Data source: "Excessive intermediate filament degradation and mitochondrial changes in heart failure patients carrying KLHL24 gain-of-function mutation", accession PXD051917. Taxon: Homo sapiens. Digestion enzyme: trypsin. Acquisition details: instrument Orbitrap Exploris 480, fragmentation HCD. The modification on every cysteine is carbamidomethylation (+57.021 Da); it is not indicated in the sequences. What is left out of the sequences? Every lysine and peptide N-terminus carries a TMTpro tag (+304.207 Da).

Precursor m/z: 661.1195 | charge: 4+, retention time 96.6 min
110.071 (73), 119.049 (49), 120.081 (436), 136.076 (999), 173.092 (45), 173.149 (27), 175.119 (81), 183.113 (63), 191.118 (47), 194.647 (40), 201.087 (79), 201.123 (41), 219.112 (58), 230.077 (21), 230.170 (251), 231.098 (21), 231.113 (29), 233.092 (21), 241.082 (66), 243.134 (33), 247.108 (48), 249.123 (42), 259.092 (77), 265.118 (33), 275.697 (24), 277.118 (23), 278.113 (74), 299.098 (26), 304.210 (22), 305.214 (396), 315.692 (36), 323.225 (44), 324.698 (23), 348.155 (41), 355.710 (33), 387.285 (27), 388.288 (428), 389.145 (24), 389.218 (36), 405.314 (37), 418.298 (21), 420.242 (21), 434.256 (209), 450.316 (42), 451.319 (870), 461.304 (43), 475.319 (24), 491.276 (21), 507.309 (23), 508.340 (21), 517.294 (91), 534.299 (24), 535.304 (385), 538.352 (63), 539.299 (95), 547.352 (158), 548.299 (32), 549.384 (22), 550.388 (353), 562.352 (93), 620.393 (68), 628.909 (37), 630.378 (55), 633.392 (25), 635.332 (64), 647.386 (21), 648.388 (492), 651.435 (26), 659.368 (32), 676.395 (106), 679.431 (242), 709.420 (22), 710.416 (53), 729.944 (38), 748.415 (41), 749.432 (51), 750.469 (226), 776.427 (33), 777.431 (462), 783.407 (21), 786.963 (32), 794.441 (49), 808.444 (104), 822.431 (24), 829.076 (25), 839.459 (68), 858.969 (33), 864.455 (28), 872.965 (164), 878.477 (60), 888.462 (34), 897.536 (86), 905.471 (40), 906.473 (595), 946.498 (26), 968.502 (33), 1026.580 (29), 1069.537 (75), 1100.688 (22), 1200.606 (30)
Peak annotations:
- immonium F, 120.081
- immonium Y, 136.076
- AE-CO internal, 173.092
- FA-CO internal, 191.118
- AE internal, 201.087
- FA internal, 219.112
- EE-CO internal, 231.098
- EE-H2O internal, 241.082
- LE internal, 243.134
- EF-CO internal, 249.123
- EE internal, 259.092
- y_2 2+, 275.697
- EF internal, 277.118
- YN internal, 278.113
- intact tag, 305.214
- EFA internal, 348.155
- b_1, 434.256
- y_1, 451.319
- a_2, 507.309
- b_2-H2O, 517.294
- b_2, 535.304
- NK internal, 547.352
- y_2, 550.388
- KE internal, 562.352
- a_3, 620.393
- b_3-H2O, 630.378
- b_3, 648.388
- NKE internal, 676.395
- y_3, 679.431
- KEF internal, 709.420
- YNK internal, 710.416
- y_7 2+, 729.944
- a_4, 749.432
- y_4, 750.469
- b_4, 777.431
- y_8 2+, 786.963
- b_8 2+, 808.444
- EYNK internal, 839.459
- b_9-NH3 2+, 864.455
- b_9 2+, 872.965
- a_5, 878.477
- b_5-H2O, 888.462
- y_5, 897.536
- b_5, 906.473
- b_10 2+, 946.498
- y_6, 1026.580
- b_6, 1069.537
Ranked matches:
  ETLEEYNKEFAEVK (0.99)
PTMs: only the fixed ones | Monoisotopic mass: 2640.4468 Da | Matched intensity: 76% | Species: Homo sapiens | Neutral mass: 2640.449 Da